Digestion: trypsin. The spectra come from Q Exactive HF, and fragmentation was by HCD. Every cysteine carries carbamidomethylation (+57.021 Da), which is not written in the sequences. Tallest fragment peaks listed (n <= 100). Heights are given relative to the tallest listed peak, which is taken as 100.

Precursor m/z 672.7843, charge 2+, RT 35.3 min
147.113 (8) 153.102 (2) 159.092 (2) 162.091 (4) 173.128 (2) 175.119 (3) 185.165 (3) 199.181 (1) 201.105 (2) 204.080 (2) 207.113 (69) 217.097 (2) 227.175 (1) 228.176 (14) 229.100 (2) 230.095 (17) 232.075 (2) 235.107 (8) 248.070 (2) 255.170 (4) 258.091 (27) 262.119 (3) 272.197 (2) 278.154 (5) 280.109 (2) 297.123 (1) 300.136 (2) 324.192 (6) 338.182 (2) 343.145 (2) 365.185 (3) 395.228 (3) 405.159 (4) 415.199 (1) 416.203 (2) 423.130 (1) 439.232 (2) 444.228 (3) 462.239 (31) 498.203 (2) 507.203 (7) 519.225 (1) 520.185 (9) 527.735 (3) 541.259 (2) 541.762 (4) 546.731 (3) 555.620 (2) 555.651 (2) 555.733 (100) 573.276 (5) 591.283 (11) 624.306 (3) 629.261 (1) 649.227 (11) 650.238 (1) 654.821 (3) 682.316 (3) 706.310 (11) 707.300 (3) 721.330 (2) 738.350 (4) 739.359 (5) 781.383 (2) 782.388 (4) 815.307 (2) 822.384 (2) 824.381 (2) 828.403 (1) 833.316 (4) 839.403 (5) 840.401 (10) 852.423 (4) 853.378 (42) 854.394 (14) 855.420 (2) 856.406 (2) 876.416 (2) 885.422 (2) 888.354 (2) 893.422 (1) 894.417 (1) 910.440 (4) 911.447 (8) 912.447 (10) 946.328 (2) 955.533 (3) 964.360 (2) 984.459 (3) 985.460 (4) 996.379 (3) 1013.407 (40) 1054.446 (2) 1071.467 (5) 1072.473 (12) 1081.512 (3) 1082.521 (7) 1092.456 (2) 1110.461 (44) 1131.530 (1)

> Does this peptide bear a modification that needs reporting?
No, there is none to report.

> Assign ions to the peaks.
y9 2+ = 555.733 | a2 = 207.113 | y9 = 1110.461 | y7 = 853.378 | y8 = 1013.407 | y4 = 462.239 | internal-PC = 258.091 | internal-PC-CO = 230.095 | y5 = 591.283 | internal-PCFDE = 649.227 | y6 = 706.310 | internal-PCFD = 520.185 | y1 = 147.113 | b2 = 235.107 | y8 2+ = 507.203 | y5-H2O = 573.276 | y2 = 278.154 | internal-FPC = 405.159 | y4-H2O = 444.228 | y3 = 365.185 | y8-NH3 = 996.379 | y9-H2O 2+ = 546.731 | y9-H2O = 1092.456 | b2-H2O = 217.097 | y8-H2O 2+ = 498.203 | y10 2+ = 629.261

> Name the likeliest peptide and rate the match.
SFPCFDEPSMK
Confidence in the match: very strong

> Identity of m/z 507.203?
Ion y8 2+ is the peak at m/z 507.203: the last 8 residues (CFDEPSMK), charge 2+.

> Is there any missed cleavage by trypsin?
Missed sites: 0.

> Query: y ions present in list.
y1, y2, y3, y4, y5, y6, y7, y8, y9 and y10.

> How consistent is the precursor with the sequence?
Taking 672.7836 as the calculated m/z, the error equals +1.1 ppm.